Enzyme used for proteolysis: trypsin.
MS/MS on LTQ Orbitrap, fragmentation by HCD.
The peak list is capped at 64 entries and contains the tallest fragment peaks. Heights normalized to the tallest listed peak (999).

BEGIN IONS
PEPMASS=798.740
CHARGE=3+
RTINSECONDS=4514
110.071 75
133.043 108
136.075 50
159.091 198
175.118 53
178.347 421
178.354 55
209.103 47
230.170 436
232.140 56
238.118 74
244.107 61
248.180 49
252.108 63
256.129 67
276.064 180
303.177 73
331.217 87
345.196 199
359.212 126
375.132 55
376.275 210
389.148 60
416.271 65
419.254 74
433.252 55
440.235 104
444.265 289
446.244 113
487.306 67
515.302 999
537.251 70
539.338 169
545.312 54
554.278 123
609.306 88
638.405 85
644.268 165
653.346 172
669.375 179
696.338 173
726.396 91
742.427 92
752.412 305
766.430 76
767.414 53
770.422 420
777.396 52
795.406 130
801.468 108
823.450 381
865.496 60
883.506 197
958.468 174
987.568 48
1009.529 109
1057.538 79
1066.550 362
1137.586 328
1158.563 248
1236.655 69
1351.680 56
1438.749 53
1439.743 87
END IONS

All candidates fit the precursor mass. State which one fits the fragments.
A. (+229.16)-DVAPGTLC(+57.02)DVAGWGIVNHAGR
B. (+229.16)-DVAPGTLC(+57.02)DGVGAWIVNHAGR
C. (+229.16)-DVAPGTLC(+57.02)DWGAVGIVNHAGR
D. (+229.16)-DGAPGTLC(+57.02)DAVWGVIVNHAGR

Answer: A
Matched b and y fragment ions: 20 for A, 16 for B, 17 for C and 11 for D.

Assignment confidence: confident, 99%
Labelled peaks:
b(3)+	515.30
tag ion	230.17
b(6)+	770.42
y(8)+	823.45
y(10)+	1066.55
y(11)+	1137.59
b(6)-H2O+	752.41
b(2)+	444.27
b(9)+	1158.56
b(1)+	345.20
imm(W)	159.09
b(7)+	883.51
C(+57.02)D internal	276.06
b(5)+	669.38
y(6)+	653.35
PGTLC(+57.02)D internal	644.27
y(5)+	554.28
y(9)+	1009.53
imm(C(cam))	133.04
y(4)+	440.24
a(6)+	742.43
y(7)+	766.43
imm(H)	110.07
PGT-H2O internal	238.12
y(3)+	303.18
y(5)-NH3+	537.25
y(12)+	1236.66
PGT internal	256.13
a(3)+	487.31
a(2)+	416.27
NH internal	252.11
GW internal	244.11
b(7)-H2O+	865.50
LC(+57.02)D internal	389.15
y(13)+	1351.68
y(2)+	232.14
C(+57.02)DV internal	375.13
y(1)+	175.12
HA internal	209.10
Likely also present: (+229.16)-ESYSVYVYK(+229.16)/2 at m/z 798.44, with y(1)+ 376.28, b(2)+ 446.24, y(2)+ 539.34, b(3)+ 609.31, y(3)+ 638.41, b(4)+ 696.34, b(5)+ 795.41, y(4)+ 801.47, b(6)+ 958.47, y(6)+ 987.57, b(7)+ 1057.54